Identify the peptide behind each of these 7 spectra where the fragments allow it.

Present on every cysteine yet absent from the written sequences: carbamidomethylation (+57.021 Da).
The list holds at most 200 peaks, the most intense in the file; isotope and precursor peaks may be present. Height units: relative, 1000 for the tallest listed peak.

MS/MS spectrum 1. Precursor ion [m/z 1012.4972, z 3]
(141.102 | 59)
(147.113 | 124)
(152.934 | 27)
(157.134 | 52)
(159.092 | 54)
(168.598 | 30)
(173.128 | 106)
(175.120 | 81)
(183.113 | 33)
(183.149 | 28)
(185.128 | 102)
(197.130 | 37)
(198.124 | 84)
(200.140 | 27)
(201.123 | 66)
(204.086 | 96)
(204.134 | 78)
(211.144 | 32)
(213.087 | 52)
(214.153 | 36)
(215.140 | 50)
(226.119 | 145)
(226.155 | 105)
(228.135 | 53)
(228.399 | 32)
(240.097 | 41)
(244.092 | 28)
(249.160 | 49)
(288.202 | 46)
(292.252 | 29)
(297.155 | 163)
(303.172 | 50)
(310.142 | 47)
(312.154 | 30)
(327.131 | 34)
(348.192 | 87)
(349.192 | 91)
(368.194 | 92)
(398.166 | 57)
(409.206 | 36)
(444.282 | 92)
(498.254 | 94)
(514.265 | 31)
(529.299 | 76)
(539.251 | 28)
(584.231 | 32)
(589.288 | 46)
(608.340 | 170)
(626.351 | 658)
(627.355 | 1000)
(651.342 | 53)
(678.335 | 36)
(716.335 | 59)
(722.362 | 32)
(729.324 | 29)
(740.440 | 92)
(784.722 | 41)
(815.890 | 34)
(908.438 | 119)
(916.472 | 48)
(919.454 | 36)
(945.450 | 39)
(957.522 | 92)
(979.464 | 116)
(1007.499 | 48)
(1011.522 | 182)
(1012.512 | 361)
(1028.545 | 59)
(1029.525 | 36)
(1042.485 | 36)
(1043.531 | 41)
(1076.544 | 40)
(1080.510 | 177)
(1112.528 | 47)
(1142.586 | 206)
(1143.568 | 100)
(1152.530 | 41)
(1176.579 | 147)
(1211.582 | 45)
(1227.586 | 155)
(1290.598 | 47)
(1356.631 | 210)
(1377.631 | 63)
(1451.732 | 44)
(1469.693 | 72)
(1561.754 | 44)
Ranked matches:
1) EPPKEPEFNAAEVQIEFTAEQIEDFK: 90%
Calculated mass: 3034.4448 Da
Specificity: one end was not made by the enzyme
Identified fragments: 147.113 y1 | 409.206 y3 | 651.342 y5 | 908.438 y7 | 979.464 y8 | 1080.510 y9 | 1227.586 y10 | 1356.631 y11 | 1469.693 y12 | 678.335 b6 | 1451.732 y12-H2O

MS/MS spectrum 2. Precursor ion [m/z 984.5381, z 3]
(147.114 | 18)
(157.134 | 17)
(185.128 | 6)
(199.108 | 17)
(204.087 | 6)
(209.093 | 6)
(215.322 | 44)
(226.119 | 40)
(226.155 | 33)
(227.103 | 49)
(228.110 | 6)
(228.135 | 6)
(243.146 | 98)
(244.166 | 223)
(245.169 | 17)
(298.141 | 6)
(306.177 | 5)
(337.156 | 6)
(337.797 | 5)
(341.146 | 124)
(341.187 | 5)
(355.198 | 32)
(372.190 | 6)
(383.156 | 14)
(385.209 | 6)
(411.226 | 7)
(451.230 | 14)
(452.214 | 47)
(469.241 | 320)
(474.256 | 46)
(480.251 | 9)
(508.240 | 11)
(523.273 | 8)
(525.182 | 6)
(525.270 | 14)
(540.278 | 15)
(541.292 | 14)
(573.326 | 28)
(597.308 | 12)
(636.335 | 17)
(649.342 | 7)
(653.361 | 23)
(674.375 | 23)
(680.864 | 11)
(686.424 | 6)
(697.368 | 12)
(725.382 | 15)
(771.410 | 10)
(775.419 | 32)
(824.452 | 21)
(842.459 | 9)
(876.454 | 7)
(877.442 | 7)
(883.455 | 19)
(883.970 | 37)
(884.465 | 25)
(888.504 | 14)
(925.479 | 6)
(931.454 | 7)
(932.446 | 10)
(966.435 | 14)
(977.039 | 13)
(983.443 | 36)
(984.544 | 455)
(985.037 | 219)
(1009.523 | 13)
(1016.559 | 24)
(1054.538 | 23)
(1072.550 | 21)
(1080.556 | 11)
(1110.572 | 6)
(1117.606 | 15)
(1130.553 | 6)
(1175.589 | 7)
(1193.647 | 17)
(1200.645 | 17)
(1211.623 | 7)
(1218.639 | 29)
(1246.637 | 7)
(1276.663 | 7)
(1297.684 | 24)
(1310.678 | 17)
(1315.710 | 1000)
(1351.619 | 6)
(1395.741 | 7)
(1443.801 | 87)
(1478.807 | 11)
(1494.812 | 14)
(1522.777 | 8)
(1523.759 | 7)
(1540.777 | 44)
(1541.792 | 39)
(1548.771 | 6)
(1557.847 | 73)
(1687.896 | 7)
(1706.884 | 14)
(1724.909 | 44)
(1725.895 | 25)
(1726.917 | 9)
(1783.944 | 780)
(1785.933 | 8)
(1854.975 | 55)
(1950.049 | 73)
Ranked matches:
1) KPEHELFLVYGKGRPGVIRGMDIN(+0.98)PK: 35%
2) other: 65%
Identified fragments: 147.114 y1 | 244.166 y2 | 1200.645 y11 | 1297.684 y12 | 226.155 b2 | 355.198 b3 | 984.544 prec+++ | 245.169 y2 13C

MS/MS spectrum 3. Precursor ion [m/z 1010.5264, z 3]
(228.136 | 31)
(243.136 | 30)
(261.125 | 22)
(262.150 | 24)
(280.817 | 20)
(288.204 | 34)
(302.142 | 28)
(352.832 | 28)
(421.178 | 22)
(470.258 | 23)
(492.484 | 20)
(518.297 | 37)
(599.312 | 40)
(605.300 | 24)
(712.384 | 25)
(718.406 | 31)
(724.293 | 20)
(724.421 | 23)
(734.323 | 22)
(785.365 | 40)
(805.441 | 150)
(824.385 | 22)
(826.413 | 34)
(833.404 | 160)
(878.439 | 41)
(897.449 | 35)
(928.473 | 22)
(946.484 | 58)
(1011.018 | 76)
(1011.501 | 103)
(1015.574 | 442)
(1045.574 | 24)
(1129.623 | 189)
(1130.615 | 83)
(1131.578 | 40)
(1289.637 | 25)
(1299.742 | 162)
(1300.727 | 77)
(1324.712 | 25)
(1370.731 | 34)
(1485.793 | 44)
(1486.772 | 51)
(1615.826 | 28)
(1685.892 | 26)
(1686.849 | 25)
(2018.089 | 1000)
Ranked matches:
1) AYADALEVIPSTLAEN(+0.98)AGLNPISTVTELR: 40%
2) other: 60%
Identified fragments: 288.204 y2 | 518.297 y4 | 718.406 y6 | 805.441 y7 | 1015.574 y9 | 1129.623 y10 | 1299.742 y12 | 1485.793 y14 | 1685.892 y16 | 421.178 b4 | 605.300 b6 | 734.323 b7 | 833.404 b8 | 946.484 b9 | 928.473 b9-H2O | 228.136 internal LN | 243.136 internal LE

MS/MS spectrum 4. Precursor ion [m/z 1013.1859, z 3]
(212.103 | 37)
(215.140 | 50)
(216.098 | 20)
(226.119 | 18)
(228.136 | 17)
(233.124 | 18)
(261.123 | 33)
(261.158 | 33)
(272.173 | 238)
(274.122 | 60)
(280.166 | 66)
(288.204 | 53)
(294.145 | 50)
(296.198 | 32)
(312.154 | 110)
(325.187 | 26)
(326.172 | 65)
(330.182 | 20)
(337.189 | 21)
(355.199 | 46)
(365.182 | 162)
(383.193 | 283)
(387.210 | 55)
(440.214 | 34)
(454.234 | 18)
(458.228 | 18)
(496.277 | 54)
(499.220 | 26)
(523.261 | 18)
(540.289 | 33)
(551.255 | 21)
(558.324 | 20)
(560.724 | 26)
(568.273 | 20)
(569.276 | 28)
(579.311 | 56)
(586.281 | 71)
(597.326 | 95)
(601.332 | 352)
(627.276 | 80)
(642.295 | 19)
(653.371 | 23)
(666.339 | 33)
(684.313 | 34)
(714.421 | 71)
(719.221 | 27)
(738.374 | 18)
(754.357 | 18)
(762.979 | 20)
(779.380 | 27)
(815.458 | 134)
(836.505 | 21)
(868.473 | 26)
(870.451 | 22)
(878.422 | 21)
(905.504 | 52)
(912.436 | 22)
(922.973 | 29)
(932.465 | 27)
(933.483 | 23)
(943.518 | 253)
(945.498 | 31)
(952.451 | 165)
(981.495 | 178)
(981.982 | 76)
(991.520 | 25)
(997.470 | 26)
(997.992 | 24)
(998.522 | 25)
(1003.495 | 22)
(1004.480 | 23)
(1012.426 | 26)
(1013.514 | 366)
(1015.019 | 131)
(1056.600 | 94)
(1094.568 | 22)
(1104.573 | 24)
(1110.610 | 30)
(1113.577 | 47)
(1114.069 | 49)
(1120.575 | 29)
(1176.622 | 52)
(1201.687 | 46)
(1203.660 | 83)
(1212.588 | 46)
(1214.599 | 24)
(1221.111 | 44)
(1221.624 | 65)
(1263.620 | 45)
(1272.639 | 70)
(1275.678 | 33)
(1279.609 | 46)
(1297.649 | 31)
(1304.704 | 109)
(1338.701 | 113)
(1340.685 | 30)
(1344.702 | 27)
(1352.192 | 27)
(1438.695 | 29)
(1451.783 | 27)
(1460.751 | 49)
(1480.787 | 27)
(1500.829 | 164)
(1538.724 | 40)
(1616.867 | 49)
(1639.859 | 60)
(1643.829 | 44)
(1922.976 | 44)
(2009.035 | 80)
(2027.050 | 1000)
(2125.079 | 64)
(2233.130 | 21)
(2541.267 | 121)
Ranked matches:
1) ELSQQPTQGDQPLDPVTFIQTLPSELR: 90%
Calculated mass: 3036.5404 Da
Identified fragments: 288.204 y2 | 601.332 y5 | 714.421 y6 | 815.458 y7 | 943.518 y8 | 1056.600 y9 | 1203.660 y10 | 1304.704 y11 | 1500.829 y13 | 458.228 b4 | 586.281 b5 | 912.436 b8 | 312.154 b3-H2O | 440.214 b4-H2O | 568.273 b5-H2O | 952.451 b9-NH3 | 215.140 a2 | 326.172 internal PLD | 558.324 internal PVTFI

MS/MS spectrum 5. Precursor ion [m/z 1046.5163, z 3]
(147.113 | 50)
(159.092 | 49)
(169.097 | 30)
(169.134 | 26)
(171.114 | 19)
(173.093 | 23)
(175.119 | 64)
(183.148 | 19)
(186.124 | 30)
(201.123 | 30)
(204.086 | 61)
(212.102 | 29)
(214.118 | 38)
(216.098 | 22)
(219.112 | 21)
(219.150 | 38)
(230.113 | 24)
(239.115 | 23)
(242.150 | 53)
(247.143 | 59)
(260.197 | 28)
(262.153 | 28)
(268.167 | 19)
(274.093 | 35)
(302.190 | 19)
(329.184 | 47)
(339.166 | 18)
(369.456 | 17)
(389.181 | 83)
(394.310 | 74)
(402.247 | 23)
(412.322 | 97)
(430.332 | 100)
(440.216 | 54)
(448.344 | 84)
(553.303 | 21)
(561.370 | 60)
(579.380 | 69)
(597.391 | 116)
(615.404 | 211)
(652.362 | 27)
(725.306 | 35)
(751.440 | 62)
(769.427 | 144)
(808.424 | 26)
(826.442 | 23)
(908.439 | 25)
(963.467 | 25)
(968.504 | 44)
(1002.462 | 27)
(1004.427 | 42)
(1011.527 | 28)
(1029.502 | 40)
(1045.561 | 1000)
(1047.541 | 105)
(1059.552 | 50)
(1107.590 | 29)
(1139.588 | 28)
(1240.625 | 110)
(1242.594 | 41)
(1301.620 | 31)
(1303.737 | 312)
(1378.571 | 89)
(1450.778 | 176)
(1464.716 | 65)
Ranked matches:
1) ATIANM(+15.99)CPEYGATAAFFPVDQISIQYLK as its M+2 isotope: 70%
2) ATIANMCP(+15.99)EYGATAAFFPVDQISIQYLK as its M+2 isotope: 20%
Identified fragments, taking the likeliest candidate: 147.113 y1 | 260.197 y2 | 751.440 y6 | 1107.590 y9 | 1303.737 y11 | 652.362 y11++ | 1450.778 y12 | 173.093 b2 | 1004.427 b9 | 826.442 y14-NH3++ | 268.167 b3-H2O | 1378.571 b13-H2O | 212.102 internal GAT-H2O | 230.113 internal GAT | 329.184 internal QIS | 440.216 internal PVDQ | 553.303 internal PVDQI

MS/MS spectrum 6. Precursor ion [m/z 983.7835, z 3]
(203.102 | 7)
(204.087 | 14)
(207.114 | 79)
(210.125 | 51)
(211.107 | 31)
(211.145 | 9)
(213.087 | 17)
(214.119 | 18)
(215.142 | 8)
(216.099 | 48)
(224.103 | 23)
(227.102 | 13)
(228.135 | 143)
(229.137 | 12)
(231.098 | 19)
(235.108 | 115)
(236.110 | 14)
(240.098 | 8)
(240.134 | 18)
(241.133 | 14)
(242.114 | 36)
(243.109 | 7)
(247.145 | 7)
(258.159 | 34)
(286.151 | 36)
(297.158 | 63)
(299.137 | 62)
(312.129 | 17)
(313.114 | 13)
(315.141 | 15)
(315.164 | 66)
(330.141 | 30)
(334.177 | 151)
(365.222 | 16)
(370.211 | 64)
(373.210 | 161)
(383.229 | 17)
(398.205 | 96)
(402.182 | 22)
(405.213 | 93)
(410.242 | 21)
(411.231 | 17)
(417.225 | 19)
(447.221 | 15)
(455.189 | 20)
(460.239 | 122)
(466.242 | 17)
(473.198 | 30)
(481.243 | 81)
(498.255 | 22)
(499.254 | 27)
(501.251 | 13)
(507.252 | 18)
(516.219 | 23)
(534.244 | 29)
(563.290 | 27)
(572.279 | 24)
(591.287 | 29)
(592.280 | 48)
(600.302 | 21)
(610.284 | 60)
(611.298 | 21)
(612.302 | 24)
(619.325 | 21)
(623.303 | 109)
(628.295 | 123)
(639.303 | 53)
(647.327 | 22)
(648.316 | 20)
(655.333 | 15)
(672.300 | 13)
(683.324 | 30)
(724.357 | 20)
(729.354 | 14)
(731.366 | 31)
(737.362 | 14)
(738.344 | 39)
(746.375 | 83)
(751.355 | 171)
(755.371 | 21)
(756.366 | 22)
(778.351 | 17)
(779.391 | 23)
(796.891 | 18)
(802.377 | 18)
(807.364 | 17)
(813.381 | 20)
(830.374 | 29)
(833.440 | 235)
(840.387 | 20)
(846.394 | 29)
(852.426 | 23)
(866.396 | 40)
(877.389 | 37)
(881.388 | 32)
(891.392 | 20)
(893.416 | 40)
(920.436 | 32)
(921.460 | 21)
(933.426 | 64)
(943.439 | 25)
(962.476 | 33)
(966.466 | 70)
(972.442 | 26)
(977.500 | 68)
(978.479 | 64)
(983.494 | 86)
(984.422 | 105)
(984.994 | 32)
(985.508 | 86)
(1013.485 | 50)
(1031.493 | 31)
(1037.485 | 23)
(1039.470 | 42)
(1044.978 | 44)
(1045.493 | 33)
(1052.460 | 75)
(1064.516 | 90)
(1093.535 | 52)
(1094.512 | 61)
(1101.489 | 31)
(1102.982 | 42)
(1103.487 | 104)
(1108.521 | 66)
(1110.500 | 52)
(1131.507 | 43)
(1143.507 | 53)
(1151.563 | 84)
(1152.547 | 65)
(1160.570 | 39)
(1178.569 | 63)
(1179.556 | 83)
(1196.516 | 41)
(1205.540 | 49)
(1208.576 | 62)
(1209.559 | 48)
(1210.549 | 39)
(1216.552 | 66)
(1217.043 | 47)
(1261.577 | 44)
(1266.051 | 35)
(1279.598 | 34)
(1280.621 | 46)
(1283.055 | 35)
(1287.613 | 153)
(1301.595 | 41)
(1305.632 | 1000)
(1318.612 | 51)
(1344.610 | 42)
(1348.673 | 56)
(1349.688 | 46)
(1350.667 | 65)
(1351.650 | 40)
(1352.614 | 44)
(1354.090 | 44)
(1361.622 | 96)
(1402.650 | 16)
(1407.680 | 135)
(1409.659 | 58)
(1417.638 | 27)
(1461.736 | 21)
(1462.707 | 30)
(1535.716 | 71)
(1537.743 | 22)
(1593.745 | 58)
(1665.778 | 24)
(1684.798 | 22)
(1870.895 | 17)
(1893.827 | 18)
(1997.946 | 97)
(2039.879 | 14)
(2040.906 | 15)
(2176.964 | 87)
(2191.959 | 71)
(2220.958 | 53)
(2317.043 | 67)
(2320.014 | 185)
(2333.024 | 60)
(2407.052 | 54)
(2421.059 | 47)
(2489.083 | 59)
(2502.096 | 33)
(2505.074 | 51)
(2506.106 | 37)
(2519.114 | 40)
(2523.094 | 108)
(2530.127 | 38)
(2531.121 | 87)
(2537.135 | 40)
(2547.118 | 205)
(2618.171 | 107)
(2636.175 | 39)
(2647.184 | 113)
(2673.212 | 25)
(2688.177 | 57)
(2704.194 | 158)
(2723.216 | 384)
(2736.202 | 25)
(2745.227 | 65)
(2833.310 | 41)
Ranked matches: no confident match

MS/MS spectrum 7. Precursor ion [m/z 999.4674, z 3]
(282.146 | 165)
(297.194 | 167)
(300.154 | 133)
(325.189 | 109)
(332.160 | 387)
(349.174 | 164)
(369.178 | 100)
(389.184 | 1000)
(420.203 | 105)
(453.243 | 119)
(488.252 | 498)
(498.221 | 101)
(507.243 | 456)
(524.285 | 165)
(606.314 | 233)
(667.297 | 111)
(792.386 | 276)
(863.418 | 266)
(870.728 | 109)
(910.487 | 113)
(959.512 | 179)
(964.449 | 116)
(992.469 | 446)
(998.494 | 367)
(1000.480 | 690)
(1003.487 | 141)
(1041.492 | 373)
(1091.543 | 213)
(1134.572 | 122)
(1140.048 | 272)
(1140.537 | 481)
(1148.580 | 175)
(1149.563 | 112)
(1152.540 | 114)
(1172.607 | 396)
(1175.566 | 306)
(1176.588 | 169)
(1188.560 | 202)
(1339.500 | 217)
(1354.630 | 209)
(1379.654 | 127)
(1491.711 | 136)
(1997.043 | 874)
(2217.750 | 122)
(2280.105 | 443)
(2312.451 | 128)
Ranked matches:
1) ENSMEELHLVN(+0.98)VTSSGFSLQWLSGDSK as its M+1 isotope: 25%
2) EN(+0.98)SMEELHLVNVTSSGFSLQWLSGDSK as its M+1 isotope: 15%
3) ENSMEELHLVNVTSSGFSLQ(+0.98)WLSGDSK as its M+1 isotope: 5%
4) other: 55%
Identified fragments, taking the likeliest candidate: 349.174 y3 | 606.314 y6 | 792.386 y7

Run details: Organism of origin: Danio rerio. The study asks how Notch signaling affects bone regeneration after mandibular injury in zebrafish, using pharmacological Notch inhibition and conditional transgenic Notch stimulation. Proteomics of the regenerating mandible tissue was used to examine how Notch shapes the metabolic landscape of the callus. Protein cleavage by trypsin. The instrument used was Q Exactive HF. Fragment peaks have been charge-reduced to 1+ wherever their charge could be determined.